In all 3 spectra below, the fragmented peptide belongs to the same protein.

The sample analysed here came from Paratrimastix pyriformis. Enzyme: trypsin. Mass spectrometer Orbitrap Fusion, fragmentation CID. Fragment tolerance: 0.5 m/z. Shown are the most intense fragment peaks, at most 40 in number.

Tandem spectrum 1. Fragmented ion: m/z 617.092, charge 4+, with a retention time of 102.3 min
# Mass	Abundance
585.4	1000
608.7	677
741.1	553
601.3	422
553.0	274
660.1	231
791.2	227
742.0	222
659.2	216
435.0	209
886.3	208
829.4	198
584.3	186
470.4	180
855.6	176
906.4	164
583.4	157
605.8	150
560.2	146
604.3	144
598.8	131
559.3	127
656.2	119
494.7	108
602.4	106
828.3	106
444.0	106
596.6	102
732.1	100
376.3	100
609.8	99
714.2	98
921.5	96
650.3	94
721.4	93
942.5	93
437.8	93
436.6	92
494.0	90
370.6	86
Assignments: y4 = 470.4, y5 = 583.4, y10++ = 559.3, y11++ = 608.7, y13++ = 741.1, y16+++ = 604.3, b3 = 585.4, b6 = 886.3, b13++ = 829.4
Candidate sequences: {"(+229.16)-VQQATEVYTVGHNLLLSHAR": "very high, 99%"}

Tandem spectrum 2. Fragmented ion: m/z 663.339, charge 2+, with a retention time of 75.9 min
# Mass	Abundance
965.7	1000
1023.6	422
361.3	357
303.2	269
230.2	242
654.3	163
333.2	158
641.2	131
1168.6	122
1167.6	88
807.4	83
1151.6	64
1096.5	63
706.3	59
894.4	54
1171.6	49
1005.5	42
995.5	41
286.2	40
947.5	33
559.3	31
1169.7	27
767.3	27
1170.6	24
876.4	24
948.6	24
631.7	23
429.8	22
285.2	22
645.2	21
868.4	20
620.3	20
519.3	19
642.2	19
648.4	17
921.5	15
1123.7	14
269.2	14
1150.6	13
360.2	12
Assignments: y2 = 303.2, y6 = 767.3, y8 = 965.7, b1 = 361.3, b3 = 559.3, b4 = 706.3, b5 = 807.4, b6 = 894.4, b7 = 1023.6, b8 = 1151.6, y2-H2O = 285.2, y2-NH3 = 286.2, y8-H2O = 947.5, b6-H2O = 876.4, b7-H2O = 1005.5, a1 = 333.2, a7 = 995.5, prec-H2O++ = 654.3, y8-H2O M+1 = 948.6
Candidate sequences: {"(+229.16)-MPTFTSEQR": "very high, 99%"}

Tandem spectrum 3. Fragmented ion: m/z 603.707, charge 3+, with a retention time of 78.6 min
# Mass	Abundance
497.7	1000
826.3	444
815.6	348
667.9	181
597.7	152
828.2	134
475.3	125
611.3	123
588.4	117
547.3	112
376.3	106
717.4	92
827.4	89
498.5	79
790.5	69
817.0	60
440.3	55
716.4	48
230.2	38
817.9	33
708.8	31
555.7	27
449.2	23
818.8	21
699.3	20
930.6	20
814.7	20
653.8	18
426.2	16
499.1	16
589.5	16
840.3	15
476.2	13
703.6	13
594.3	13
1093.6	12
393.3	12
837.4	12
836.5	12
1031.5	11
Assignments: y1 = 376.3, y2 = 475.3, y3 = 588.4, y4 = 716.4, y5 = 815.6, y6 = 930.6, b3++ = 440.3, b4++ = 497.7, b5 = 1093.6, b5++ = 547.3, b6++ = 611.3, b7++ = 667.9, b8++ = 717.4, y4-NH3 = 699.3, prec-H2O+++ = 597.7, y2 M+1 = 476.2, y3 M+1 = 589.5
Candidate sequences: {"(+229.16)-YK(+229.16)EDVQLVK(+229.16)": "very high, 99%"}

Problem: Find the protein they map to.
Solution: Beta-glucosidase 4 (PAPYR_3664, A0ABQ8URW1).

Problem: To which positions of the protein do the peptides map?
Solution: YKEDVQLVK (70-78), VQQATEVYTVGHNLLLSHAR (207-226), MPTFTSEQR (298-306).

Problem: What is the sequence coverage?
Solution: Sequence coverage: 38/482 residues, 8%.